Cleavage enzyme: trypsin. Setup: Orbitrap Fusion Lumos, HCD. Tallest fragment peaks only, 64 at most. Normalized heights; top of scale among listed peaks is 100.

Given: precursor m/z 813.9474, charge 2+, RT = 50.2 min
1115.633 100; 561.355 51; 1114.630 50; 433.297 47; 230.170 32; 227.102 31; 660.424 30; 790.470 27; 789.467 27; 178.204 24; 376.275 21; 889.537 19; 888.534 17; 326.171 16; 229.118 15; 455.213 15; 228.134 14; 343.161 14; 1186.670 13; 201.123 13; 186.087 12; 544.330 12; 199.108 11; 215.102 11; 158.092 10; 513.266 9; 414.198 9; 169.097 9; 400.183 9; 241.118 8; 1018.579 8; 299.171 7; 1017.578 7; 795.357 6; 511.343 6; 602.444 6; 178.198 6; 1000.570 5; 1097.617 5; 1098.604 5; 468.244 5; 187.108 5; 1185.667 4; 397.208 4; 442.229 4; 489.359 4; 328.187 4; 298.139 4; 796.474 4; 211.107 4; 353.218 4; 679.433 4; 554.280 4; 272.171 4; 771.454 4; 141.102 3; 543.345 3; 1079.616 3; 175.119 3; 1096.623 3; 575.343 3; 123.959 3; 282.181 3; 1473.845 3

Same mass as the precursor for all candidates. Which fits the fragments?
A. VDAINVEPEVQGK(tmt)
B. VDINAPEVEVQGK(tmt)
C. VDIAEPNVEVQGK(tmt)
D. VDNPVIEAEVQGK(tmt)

Final answer: B, VDINAPEVEVQGK(tmt).

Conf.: 99%
Fragment ions:
mz,ion
561.355,y3
1114.630,y8
433.297,y2
230.170,whole tag
660.424,y4
790.470,y5 isotope
789.467,y5
376.275,y1
889.537,y6 isotope
888.534,y6
326.171,int. PEV
455.213,int. PEVE
343.161,int. DIN
544.330,y3-NH3
215.102,b2
513.266,b5
414.198,int. DINA
1018.579,y7 isotope
299.171,int. INA
1017.578,y7
187.108,a2
1185.667,y9
397.208,int. APEV
442.229,b4
328.187,b3
298.139,int. APE
554.280,int. PEVEV
771.454,y5-H2O
543.345,y3-H2O
1096.623,y8-H2O